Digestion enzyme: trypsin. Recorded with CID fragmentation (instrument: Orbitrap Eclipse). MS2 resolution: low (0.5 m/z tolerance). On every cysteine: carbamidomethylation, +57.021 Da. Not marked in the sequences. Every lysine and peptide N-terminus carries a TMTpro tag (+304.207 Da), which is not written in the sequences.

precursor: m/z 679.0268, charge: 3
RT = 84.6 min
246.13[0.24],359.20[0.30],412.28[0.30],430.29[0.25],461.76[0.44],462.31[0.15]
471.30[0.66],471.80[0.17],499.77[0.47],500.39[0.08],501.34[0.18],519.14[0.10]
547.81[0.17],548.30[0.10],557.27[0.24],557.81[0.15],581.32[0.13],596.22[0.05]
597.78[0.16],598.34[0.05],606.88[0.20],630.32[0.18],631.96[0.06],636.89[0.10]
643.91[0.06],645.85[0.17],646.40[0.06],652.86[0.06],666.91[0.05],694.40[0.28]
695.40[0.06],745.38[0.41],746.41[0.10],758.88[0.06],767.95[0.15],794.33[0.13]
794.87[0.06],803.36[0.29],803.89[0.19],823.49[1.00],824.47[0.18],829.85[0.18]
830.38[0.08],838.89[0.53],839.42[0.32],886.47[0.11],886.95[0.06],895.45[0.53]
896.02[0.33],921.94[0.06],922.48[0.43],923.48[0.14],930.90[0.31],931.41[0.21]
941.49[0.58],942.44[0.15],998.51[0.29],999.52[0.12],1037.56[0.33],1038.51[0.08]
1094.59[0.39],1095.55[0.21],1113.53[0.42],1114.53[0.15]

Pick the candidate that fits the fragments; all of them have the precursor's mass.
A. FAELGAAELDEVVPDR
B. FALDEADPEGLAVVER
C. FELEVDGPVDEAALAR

Option C. Series b and y, matched ions: 5 for A, 1 for B and 19 for C.

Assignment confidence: firm
Marked peaks: y2 = 246.13 | y3 = 359.20 | y4 = 430.29 | y5 = 501.34 | y6 = 630.32 | y7 = 745.38 | y9 = 941.49 | y9^2+ = 471.30 | y10 = 998.51 | y10^2+ = 499.77 | y11 = 1113.53 | y11^2+ = 557.27 | y12^2+ = 606.88 | b2 = 581.32 | b3 = 694.40 | b4 = 823.49 | b5 = 922.48 | b6 = 1037.56 | b7 = 1094.59 | b8^2+ = 596.22 | b9^2+ = 645.85 | b11^2+ = 767.95 | b12^2+ = 803.36 | b13^2+ = 838.89 | b14^2+ = 895.45 | b15^2+ = 930.90 | y4-18 = 412.28 | y12-18^2+ = 597.78 | b9-18^2+ = 636.89 | b11-18^2+ = 758.88 | b14-18^2+ = 886.47 | b15-18^2+ = 921.94 | b3 13C = 695.40 | y7 13C = 746.41 | b4 13C = 824.47 | b5 13C = 923.48 | y9 13C = 942.44 | y10 13C = 999.52 | b6 13C = 1038.51 | b7 13C = 1095.55 | y11 13C = 1114.53